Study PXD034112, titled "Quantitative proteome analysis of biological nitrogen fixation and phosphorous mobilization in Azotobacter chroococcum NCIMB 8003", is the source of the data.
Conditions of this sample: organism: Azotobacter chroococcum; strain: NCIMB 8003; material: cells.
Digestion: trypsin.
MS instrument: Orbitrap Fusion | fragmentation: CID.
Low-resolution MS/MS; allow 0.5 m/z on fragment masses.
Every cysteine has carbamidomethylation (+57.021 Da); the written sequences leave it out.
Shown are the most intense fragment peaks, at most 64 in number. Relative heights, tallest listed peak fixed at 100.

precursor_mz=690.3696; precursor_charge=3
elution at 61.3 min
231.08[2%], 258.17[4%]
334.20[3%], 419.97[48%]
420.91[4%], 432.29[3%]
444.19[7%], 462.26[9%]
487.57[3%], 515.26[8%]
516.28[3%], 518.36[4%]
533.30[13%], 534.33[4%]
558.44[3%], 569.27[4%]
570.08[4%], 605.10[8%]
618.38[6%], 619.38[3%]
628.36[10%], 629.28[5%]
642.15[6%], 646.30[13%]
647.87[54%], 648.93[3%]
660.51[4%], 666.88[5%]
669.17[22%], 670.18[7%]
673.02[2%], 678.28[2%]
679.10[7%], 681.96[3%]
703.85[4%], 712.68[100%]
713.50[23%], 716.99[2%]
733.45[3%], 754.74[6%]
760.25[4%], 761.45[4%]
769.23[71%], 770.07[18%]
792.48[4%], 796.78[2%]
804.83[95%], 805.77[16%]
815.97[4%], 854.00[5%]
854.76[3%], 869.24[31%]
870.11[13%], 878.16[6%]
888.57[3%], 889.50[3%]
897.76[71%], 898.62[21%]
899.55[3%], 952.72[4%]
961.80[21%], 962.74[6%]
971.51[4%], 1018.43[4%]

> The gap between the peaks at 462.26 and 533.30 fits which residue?
With a residue mass of 71.04, alanine (A) matches the gap of 71.04.

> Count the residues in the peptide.
Its length is 19 residues.

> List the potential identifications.
AGFGEAISQAYTITVKQER
Reliability: 0.99

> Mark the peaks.
258.17	b3-H2O
432.29	y3
444.19	b5-H2O
462.26	b5
515.26	b6-H2O
516.28	b6-H2O+i
533.30	b6
534.33	b6+i
605.10	y10^2
628.36	b7-H2O
629.28	b7-H2O+i
646.30	b7
647.87	y17^3
669.17	y11^2
712.68	y12^2
733.45	b8
769.23	y13^2
804.83	y14^2
869.24	y15^2
897.76	y16^2

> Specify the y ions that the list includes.
y3, y10, y11, y12, y13, y14, y15, y16 and y17.

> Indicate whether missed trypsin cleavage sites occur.
1 missed, following K16.